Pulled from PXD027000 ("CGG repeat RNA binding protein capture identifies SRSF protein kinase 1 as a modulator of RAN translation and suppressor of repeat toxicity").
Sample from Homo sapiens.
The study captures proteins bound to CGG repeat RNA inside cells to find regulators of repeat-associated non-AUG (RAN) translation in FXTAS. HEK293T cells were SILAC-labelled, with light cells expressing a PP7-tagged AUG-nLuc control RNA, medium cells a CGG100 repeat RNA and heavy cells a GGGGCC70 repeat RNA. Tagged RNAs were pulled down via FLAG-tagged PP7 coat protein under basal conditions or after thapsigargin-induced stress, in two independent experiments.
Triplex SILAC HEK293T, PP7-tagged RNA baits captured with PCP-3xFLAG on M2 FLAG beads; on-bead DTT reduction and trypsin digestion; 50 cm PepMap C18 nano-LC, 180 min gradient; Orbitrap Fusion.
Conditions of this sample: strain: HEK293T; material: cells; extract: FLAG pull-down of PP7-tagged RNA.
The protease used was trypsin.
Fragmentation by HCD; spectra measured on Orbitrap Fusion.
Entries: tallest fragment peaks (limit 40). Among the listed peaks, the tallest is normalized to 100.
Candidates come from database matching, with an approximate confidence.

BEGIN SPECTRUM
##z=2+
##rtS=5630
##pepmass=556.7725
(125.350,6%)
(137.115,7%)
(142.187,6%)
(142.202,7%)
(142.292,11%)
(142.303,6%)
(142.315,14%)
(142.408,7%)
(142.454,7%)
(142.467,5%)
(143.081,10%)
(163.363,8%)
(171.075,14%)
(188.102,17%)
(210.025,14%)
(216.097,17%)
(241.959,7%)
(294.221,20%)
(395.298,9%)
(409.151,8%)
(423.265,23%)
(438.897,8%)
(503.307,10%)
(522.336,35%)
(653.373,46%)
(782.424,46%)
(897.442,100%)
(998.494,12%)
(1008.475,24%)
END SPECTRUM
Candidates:
  NTDEMVELR[Label:13C(6)]	confident
Error: +2.6 ppm
Bond coverage: 7 of 8
Protein match: Heterogeneous nuclear ribonucleoprotein K (HNRNPK, P61978)
Species: Homo sapiens
Measured neutral mass: 1111.530 Da
What each peak is: {"y7": 897.442, "y6": 782.424, "y5": 653.373, "y4": 522.336, "y3": 423.265, "y2": 294.221, "b2": 216.097, "a2": 188.102, "y8": 998.494}